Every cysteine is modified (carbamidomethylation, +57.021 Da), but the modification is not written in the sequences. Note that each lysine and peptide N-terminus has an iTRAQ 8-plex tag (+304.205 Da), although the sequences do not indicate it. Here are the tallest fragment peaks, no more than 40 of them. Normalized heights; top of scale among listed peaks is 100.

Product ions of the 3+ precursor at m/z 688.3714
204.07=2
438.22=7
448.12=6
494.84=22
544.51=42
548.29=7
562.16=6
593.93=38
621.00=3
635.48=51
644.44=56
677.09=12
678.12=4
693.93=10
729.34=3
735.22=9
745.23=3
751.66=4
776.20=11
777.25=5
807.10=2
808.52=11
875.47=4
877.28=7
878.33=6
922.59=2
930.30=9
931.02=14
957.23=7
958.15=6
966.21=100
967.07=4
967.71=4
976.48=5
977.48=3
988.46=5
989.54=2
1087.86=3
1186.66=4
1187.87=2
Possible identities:
1. EVDQVIVVTVDNPFAN (probable, 90%)
Modifications: only the fixed ones; Molecular formula: C85[13C]7H147N22[15N]O30; Calculated monoisotopic mass: 2062.0889 Da; Error: +1.7 ppm; Backbone bonds with an ion: 10 of 15; Organism: Saccharomyces cerevisiae; Observed mass: 2062.092 Da; Order not fixed by the main ion series: E1-V5, P13-F14
Matched peaks:
- 204.07: y2
- 448.12: y4
- 562.16: y5
- 677.09: y6
- 877.28: y8
- 976.48: y9
- 875.47: b5
- 988.46: b6
- 494.84: b6^2
- 544.51: b7^2
- 1186.66: b8
- 593.93: b8^2
- 644.44: b9^2
- 693.93: b10^2
- 808.52: b12^2
- 930.30: b14^2
- 966.21: b15^2
- 635.48: b9-H2O^2
- 776.20: y7 or b4
- 678.12: y6 isotope
- 977.48: y9 isotope
- 989.54: b6 isotope

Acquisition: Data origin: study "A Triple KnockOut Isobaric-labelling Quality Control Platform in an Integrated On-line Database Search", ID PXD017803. The sample under study is from Saccharomyces cerevisiae. The sample was digested using trypsin. The data were collected using CID fragmentation. The fragment scans are low resolution (about ±0.5 m/z).